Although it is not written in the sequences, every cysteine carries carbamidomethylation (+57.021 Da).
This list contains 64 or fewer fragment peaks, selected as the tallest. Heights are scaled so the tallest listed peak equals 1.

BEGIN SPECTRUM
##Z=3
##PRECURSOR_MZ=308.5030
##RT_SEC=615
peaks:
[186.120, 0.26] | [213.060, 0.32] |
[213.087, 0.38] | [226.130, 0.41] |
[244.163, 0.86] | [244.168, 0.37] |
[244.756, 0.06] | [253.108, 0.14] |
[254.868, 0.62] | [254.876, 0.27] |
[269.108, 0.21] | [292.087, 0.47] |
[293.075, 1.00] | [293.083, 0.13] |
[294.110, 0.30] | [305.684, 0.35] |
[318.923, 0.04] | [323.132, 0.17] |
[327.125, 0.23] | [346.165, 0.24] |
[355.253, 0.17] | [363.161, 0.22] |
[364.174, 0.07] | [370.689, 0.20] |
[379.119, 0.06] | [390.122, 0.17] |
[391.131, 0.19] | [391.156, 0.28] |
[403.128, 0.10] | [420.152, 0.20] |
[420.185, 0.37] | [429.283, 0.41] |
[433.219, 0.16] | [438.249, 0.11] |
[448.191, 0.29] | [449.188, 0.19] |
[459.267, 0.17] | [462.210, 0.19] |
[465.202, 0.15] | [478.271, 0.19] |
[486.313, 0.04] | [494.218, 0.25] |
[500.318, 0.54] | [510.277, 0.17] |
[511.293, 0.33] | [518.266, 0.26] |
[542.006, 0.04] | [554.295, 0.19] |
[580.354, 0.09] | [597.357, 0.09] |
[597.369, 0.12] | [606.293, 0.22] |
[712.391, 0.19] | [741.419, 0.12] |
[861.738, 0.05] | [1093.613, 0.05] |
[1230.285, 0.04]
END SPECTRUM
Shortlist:
1. NPDPAGKPK (0.90)
Intensity explained: 14%
Bonds covered: 5 of 8
Protein match: ATP citrate synthase (NEF87_000073, A0ABY6HKG4)
Assignments:
y5 500.318
y4 429.283
y2 244.168
b3 327.125
y7 712.391
y6 597.369
y6-NH3 580.354

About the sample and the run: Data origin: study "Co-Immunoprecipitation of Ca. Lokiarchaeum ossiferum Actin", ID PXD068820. This one is from Candidatus Lokiarchaeum ossiferum. Conditions of this sample: material: formaldehyde-crosslinked cell lysate; treatment: IgG beads (control); extract: immunoprecipitation, on-bead digest. Digestion protease: trypsin. Spectra from timsTOF HT.